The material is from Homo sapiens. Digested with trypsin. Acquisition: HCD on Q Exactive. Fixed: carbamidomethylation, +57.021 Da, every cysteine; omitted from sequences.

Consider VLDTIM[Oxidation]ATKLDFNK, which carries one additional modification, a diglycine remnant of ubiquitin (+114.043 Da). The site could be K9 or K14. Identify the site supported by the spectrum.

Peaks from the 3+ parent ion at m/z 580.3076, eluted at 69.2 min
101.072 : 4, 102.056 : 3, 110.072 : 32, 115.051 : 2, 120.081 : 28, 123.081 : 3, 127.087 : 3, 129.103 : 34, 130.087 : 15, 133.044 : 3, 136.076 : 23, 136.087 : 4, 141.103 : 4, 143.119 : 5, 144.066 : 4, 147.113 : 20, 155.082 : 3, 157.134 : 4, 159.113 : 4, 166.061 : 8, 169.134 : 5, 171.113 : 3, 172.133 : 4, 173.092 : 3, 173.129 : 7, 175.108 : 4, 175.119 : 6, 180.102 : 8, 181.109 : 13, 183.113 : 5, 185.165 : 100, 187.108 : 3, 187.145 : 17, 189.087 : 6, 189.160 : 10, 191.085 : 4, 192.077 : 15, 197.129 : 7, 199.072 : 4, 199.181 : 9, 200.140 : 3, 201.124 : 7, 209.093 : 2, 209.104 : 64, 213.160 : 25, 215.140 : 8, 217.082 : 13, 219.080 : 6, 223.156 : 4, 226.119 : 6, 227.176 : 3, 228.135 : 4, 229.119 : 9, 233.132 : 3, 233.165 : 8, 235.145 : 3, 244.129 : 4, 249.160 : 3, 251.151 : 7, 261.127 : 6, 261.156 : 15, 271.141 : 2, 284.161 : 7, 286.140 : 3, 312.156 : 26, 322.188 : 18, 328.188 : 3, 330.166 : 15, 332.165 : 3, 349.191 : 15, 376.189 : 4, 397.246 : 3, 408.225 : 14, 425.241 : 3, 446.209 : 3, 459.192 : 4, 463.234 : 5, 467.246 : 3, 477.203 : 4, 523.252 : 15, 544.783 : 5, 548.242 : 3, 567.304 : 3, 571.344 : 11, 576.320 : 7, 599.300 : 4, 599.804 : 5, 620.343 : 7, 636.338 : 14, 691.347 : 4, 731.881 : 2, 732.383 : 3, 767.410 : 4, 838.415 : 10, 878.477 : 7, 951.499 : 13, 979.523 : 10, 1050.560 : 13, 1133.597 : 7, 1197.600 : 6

The ions y1 at 147.113, y3 at 408.225 and y4 at 523.252 fit K9 and not K14. Localized to K9: VLDTIM[Oxidation]ATK[GG]LDFNK.

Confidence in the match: 0.99
Interpreted peaks: 185.165 -> a2 | 129.103 -> y1-H2O | 120.081 -> immonium F | 312.156 -> internal LDT-H2O | 213.160 -> b2 | 147.113 -> y1 | 130.087 -> y1-NH3 | 330.166 -> internal LDT | 261.156 -> y2 | 523.252 -> y4 | 408.225 -> y3 | 636.338 -> y5 | 1050.560 -> y8 | 979.523 -> y7 | 878.477 -> y6 | 1133.597 -> y9-CH4SO | 1197.600 -> y9 | 599.804 -> y9(2+) isotope | 477.203 -> internal DTIM[Oxidation] | 244.129 -> y2-NH3 | 599.300 -> y9(2+) | 376.189 -> internal LDF | 567.304 -> y9-CH4SO(2+) | 328.188 -> b3 | 332.165 -> internal IM[Oxidation]A